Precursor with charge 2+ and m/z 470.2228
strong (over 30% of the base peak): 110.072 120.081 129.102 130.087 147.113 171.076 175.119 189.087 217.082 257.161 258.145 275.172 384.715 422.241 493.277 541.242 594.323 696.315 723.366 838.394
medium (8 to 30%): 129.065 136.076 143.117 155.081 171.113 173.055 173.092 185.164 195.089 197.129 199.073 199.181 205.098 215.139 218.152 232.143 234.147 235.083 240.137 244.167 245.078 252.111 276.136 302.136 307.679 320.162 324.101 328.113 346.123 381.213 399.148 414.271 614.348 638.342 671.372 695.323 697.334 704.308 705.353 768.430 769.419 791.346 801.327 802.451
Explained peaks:
* 120.081 = F immonium
* 129.102 = y1-18
* 130.087 = y1-17
* 147.113 = y1
* 155.081 = int(TA-18)
* 173.092 = int(TA)
* 189.087 = a2
* 199.073 = b2-18
* 217.082 = b2
* 245.078 = int(DE)
* 257.161 = y2-18
* 258.145 = y2-17
* 275.172 = y2
* 276.136 = int(FQ)
* 302.136 = int(ETA)
* 320.162 = int(TAF)
* 328.113 = b3-18
* 346.123 = b3
* 422.241 = y3
* 493.277 = y4
* 594.323 = y5
* 705.353 = y6-18
* 723.366 = y6
* 838.394 = y7
Likeliest peptide: TDETAFQK
Conf.: 99%
Modifications: none
Molecular formula: C40H62N10O16
Calculated monoisotopic mass: 938.4345 Da
Precursor error: -3.7 ppm
Matched intensity: 53%
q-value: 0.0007
Observed mass: 938.431 Da
Order not shown by the fragments: none

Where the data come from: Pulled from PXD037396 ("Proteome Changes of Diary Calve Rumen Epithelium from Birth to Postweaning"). The sample is from Bos taurus. Sample conditions: strain: Holstein; material: rumen epithelium. The digest was prepared with trypsin. For these measurements the instrument was Q Exactive HF and fragmentation was done by HCD.